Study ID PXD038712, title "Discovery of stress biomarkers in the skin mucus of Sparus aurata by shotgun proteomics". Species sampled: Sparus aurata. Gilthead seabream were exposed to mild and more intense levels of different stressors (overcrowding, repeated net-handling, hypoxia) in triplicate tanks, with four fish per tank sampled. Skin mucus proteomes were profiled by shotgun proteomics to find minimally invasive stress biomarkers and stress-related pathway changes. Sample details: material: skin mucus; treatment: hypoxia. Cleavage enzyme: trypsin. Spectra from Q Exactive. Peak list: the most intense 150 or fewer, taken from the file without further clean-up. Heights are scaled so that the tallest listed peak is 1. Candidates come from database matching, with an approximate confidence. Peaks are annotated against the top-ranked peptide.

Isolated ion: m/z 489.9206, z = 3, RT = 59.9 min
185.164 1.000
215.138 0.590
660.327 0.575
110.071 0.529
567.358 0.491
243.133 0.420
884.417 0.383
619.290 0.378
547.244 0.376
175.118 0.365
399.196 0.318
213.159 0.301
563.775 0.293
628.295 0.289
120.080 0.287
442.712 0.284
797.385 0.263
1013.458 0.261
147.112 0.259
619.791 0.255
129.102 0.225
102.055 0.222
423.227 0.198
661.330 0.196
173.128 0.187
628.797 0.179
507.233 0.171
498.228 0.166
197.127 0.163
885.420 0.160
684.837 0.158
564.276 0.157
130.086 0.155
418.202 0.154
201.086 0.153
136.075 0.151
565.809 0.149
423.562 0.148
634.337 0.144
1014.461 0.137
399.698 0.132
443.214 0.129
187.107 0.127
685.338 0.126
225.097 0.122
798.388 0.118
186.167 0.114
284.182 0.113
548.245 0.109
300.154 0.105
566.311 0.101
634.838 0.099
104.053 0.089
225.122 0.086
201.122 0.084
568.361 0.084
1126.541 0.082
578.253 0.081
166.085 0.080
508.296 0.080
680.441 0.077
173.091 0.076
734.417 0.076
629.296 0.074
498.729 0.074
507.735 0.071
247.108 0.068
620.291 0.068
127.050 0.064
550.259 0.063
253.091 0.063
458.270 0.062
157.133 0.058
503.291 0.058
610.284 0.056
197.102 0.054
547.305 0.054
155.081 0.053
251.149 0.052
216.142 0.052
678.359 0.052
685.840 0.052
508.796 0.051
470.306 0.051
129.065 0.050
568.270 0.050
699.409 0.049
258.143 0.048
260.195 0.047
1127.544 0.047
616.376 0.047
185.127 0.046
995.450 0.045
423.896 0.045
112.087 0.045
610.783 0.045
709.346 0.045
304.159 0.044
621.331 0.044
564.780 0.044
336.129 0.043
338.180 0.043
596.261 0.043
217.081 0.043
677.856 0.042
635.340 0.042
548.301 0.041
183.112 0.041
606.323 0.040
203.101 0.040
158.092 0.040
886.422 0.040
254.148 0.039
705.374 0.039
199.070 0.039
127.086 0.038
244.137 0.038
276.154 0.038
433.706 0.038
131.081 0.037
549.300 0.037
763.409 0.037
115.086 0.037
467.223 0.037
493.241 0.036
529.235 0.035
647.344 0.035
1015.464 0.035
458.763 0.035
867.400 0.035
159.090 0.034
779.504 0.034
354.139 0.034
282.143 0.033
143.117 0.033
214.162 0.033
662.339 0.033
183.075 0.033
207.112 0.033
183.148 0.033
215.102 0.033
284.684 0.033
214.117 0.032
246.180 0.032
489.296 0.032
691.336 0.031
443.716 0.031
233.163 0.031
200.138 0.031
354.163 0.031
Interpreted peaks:
102.055,immonium E
110.071,immonium H
112.087,immonium R-NH3
158.092,y1-NH3
175.118,y1
185.164,a2
186.167,a2 isotope
197.102,internal-SH-CO
199.070,internal-ES-H2O
213.159,b2
214.162,b2 isotope
215.138,internal-LE-CO
216.142,internal-LE-CO isotope
217.081,internal-ES
225.097,internal-SH
225.122,internal-LE-H2O
243.133,internal-LE
244.137,internal-LE isotope
251.149,internal-HL
304.159,y2
336.129,internal-ESH-H2O
338.180,internal-SHL
354.139,internal-ESH
399.196,y6++
399.698,y6++ isotope
418.202,y3
433.706,y7-H2O++
442.712,y7++
443.214,y7++ isotope
443.716,y7++ 2nd isotope
467.223,internal-LESH
498.228,y8-H2O++
498.729,y8-H2O++ isotope
507.233,y8++
507.735,y8++ isotope
529.235,y4-H2O
547.244,y4
548.245,y4 isotope
563.775,y9++
564.276,y9++ isotope
564.780,y9++ 2nd isotope
619.290,y10-H2O++
619.791,y10-H2O++ isotope
620.291,y10-H2O++ 2nd isotope
628.295,y10++
628.797,y10++ isotope
629.296,y10++ 2nd isotope
660.327,y5
661.330,y5 isotope
662.339,y5 2nd isotope
684.837,y11++
685.338,y11++ isotope
685.840,y11++ 2nd isotope
797.385,y6
798.388,y6 isotope
884.417,y7
885.420,y7 isotope
886.422,y7 2nd isotope
995.450,y8-H2O
1013.458,y8
1014.461,y8 isotope
1015.464,y8 2nd isotope
1126.541,y9
1127.544,y9 isotope
Peptide: VLELESHLENER
Confidence: 99%
Modifications: none; Molecular formula: C62H102N18O23; Calculated mass: 1466.7365 Da; Precursor mass error: +2.3 ppm; Intensity explained: 63%; Neutral mass: 1466.740 Da; Order taken from the database: none